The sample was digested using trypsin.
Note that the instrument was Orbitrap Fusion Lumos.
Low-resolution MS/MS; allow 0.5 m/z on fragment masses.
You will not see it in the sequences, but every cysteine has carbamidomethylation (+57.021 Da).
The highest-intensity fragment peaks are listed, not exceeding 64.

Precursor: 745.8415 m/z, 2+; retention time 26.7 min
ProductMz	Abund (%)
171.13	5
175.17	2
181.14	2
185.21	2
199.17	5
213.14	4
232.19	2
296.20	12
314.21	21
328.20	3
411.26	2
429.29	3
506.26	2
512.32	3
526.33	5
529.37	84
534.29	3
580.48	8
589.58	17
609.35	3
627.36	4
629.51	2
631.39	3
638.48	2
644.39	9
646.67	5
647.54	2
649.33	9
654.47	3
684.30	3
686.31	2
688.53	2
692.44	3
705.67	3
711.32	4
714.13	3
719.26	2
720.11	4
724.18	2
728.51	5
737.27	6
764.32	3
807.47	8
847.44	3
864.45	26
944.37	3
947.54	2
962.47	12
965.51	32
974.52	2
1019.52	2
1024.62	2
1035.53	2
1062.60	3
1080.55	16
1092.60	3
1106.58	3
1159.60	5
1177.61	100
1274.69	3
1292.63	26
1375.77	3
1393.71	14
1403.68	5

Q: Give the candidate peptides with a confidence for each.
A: PTDPDTGYDPSLGR
Assignment confidence: firm
Competing matches: none

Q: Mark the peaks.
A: 171.13 is a2, 175.17 is y1, 181.14 is b2-18, 199.17 is b2, 232.19 is y2, 296.20 is b3-18, 314.21 is b3, 328.20 is y3-17, 411.26 is b4, 512.32 is y5-17, 526.33 is b5, 529.37 is y5, 589.58 is y11(2+), 609.35 is b6-18, 644.39 is y6, 684.30 is b7, 807.47 is y7, 864.45 is y8, 944.37 is b9-18, 947.54 is y9-18, 962.47 is b9, 965.51 is y9, 1062.60 is y10-18, 1080.55 is y10, 1159.60 is y11-18, 1177.61 is y11, 1274.69 is y12-18, 1292.63 is y12, 1375.77 is y13-18, 1393.71 is y13

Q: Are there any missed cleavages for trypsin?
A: Zero missed sites.